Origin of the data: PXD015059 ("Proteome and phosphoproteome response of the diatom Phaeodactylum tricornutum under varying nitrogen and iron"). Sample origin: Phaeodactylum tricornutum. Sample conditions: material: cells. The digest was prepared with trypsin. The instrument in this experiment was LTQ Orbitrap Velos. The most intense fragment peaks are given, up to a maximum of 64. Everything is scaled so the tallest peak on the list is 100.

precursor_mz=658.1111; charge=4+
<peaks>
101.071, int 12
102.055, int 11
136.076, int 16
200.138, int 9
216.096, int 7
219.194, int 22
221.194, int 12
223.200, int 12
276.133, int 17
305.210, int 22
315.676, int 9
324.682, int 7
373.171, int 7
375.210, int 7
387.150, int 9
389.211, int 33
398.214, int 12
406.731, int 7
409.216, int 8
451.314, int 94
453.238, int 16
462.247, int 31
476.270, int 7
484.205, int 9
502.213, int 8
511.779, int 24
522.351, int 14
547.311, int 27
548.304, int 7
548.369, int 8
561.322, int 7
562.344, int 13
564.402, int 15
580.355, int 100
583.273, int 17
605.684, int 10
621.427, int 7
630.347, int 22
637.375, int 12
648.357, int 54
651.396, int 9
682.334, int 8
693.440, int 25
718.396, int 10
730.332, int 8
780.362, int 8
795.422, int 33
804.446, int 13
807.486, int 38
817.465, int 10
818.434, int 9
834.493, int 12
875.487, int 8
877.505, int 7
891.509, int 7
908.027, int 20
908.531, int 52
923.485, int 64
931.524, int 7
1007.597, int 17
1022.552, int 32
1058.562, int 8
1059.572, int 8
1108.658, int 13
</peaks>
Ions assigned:
y1	451.31
y2	580.36
y3	693.44
y4	807.49
y5	908.53
y6	1007.60
y7	1108.66
y12++	804.45
b2	476.27
b3	547.31
b4	648.36
b5	795.42
b6	923.49
b7	1022.55
y2-H2O	562.34
y5-NH3	891.51
b4-H2O	630.35
internal-TN	216.10
internal-FQ	276.13
internal-VGDD	387.15
imm(Q)	101.07
imm(E)	102.06
intact tag	305.21
Suggested sequence: (+304.21)-NGATFQVVGDDLTVTNIEK(+304.21)
Confidence: 99%
PTMs: an iTRAQ 8-plex tag on the N-terminus and an iTRAQ 8-plex tag on K19
Formula: C101[13C]14H189N29[15N]2O38
Monoisotopic mass: 2628.4220 Da
Protein match: phosphopyruvate hydratase (Q5WQL9)
Residues: 294-312
Stretches of unproven order: N1-G2, V8-L12